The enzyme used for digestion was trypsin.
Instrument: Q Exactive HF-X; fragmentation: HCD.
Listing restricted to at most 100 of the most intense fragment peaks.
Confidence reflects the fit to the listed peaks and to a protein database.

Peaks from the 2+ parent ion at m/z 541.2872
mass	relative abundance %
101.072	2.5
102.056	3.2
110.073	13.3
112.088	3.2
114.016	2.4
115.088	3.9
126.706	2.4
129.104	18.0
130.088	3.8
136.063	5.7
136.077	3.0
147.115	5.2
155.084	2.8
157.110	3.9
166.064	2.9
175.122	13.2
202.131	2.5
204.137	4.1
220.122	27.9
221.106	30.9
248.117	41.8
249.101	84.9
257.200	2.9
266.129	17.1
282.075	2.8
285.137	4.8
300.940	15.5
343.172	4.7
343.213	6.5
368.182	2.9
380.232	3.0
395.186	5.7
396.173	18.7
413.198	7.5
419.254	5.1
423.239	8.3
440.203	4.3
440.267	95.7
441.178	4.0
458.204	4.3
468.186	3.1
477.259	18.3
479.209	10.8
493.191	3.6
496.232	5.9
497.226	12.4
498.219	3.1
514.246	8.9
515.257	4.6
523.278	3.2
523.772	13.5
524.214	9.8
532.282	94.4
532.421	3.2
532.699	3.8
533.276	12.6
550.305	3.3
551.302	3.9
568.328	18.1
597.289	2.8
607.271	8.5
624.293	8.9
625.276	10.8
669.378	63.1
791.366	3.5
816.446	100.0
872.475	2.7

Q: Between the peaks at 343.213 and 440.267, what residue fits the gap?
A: Delta = 97.054; match: proline (P) (residue mass 97.053).

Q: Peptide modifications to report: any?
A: No.

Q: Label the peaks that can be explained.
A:
175.122 → y1
343.213 → y3
440.267 → y4
568.328 → y5
669.378 → y6
816.446 → y7
477.259 → y8 2+
266.129 → b2
413.198 → b3
514.246 → b4
157.110 → y1-H2O
423.239 → y4-NH3
551.302 → y5-NH3
248.117 → b2-H2O
249.101 → b2-NH3
395.186 → b3-H2O
396.173 → b3-NH3
496.232 → b4-H2O
497.226 → b4-NH3
624.293 → b5-H2O
625.276 → b5-NH3
101.072 → a1
532.282 → parent-H2O 2+
285.137 → int. HF
110.073 → Imm-H
112.088 → Imm-R-NH3

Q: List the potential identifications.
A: QHFTQPPAR - 99%

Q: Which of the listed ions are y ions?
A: y1, y3, y4, y5, y6, y7 and y8.